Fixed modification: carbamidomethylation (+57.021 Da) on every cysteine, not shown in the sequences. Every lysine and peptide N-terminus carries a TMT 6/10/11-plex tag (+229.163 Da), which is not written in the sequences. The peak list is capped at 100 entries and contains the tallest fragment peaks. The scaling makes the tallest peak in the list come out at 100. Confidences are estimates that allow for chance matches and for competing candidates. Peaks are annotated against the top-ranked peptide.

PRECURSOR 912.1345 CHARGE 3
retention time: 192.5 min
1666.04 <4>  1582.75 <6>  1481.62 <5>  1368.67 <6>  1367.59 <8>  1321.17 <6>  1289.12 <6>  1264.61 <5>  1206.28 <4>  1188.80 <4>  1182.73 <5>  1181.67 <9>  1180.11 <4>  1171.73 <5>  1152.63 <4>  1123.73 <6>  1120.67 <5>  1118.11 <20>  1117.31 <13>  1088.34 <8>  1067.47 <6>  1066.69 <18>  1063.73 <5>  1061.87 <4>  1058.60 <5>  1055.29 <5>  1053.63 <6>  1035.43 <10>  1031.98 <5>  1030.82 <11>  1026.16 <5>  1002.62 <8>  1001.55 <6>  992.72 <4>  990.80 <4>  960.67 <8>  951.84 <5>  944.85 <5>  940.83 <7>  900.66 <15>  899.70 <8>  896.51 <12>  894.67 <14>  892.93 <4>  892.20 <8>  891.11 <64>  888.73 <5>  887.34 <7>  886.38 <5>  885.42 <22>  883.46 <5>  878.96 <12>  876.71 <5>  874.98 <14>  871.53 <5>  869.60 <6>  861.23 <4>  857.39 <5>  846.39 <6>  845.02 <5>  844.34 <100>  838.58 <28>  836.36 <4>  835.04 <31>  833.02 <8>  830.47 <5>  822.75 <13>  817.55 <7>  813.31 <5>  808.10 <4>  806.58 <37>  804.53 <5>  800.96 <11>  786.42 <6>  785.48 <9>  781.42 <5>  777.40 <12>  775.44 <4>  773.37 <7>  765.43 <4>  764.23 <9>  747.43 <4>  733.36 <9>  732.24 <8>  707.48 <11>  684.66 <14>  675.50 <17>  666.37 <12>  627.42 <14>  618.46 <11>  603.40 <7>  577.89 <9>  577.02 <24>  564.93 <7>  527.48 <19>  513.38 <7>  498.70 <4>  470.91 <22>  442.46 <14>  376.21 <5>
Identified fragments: 675.50 is y3 +KIW, 804.53 is y4 +E, 1181.67 is y7 +DDM(ox), 1481.62 is y9 +NW, 1582.75 is y10 +T, 1171.73 is y17^2+, 603.40 is b3 +YPI, 869.60 is b5 +EH, 1152.63 is b8 +GII, 577.02 is b8^2+, 627.42 is b9^2+ +T, 777.40 is b11^2+ +NW, 835.04 is b12^2+ +D, 1030.82 is b15^2+ +DM(ox)E, 806.58 is b16^3+ +K, 844.34 is b17^3+ +I, 618.46 is b9-18^2+, 684.66 is b10^2+ or y8^2+, 732.24 is b4 or y9-18^2+, 1066.69 is y6 or y15^2+, 1182.73 is y7 iso1
Peptide: YPIEHGIITNWDDM(ox)EKIW, very strong
Elemental formula: C121[13C]8H190N26[15N]2O35S | Error: -2.2 ppm | Observed mass: 2733.382 Da | Termini: one end was not made by the enzyme | Order not fixed by the main ion series: P2-I3, E4-H5, G6-I8, N10-W11, D13-M14

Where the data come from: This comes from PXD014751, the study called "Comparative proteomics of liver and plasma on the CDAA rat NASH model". Taxon: Rattus norvegicus. Conditions of this sample: strain: Han Wistar (RjHan:WI); time: 12 weeks on diet; diet: CDAA and CSAA animals mixed in one TMT plex. Cleaved with trypsin. The measurements used Orbitrap Fusion Lumos as the mass spectrometer and CID for fragmentation. Fragment m/z values are accurate only to about 0.5.